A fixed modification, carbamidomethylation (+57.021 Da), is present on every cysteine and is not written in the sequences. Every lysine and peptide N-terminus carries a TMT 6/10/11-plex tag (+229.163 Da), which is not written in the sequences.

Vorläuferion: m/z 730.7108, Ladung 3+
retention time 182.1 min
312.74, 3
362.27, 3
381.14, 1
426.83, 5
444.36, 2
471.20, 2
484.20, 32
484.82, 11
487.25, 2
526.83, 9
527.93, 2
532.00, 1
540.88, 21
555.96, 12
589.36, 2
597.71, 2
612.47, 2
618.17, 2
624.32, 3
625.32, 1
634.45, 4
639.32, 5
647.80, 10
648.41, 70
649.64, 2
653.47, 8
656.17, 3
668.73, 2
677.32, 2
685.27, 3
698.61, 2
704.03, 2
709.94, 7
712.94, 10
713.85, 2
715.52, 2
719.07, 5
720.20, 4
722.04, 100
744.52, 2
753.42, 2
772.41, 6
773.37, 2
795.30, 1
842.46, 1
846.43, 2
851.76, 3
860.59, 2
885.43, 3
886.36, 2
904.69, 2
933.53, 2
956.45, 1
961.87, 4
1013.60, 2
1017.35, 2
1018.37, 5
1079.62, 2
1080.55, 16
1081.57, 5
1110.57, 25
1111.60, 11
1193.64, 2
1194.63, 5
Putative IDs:
* AADHVEDLPGALSTLSDLH, probability 99%
Modified residues: only the fixed ones
Molecular formula: C92[13C]4H153N24[15N]O33
Mass error: -2.8 ppm
Bonds covered: 10 of 18
Neutral mass: 2189.111 Da
Fragment ions:
312.74, 3 = b4^2
362.27, 3 = b5^2
381.14, 1 = ?
426.83, 5 = b6^2
444.36, 2 = ?
471.20, 2 = ?
484.20, 32 = b7^2
484.82, 11 = ?
487.25, 2 = b3
526.83, 9 = ?
527.93, 2 = ?
532.00, 1 = ?
540.88, 21 = b8^2
555.96, 12 = y11^2
589.36, 2 = b9^2
597.71, 2 = ?
612.47, 2 = ?
618.17, 2 = ?
624.32, 3 = b4
625.32, 1 = b4+i
634.45, 4 = ?
639.32, 5 = ?
647.80, 10 = ?
648.41, 70 = ?
649.64, 2 = ?
653.47, 8 = b11^2
656.17, 3 = ?
668.73, 2 = ?
677.32, 2 = ?
685.27, 3 = y6
698.61, 2 = ?
704.03, 2 = ?
709.94, 7 = b12^2
712.94, 10 = ?
713.85, 2 = ?
715.52, 2 = ?
719.07, 5 = ?
720.20, 4 = ?
722.04, 100 = ?
744.52, 2 = ?
753.42, 2 = ?
772.41, 6 = y7
773.37, 2 = y7+i
795.30, 1 = ?
842.46, 1 = ?
846.43, 2 = ?
851.76, 3 = ?
860.59, 2 = ?
885.43, 3 = y8
886.36, 2 = y8+i
904.69, 2 = ?
933.53, 2 = ?
956.45, 1 = ?
961.87, 4 = ?
1013.60, 2 = y10
1017.35, 2 = ?
1018.37, 5 = ?
1079.62, 2 = ?
1080.55, 16 = b8
1081.57, 5 = b8+i
1110.57, 25 = y11
1111.60, 11 = y11+i
1193.64, 2 = ?
1194.63, 5 = ?

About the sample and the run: The sample originates from Rattus norvegicus. Conditions of this sample: strain: Han Wistar (RjHan:WI); time: 12 weeks on diet; diet: CDAA and CSAA animals mixed in one TMT plex. Enzyme used for proteolysis: trypsin. Peptides were fragmented with CID and the spectra were recorded on Orbitrap Fusion Lumos. Fragment tolerance: 0.5 m/z.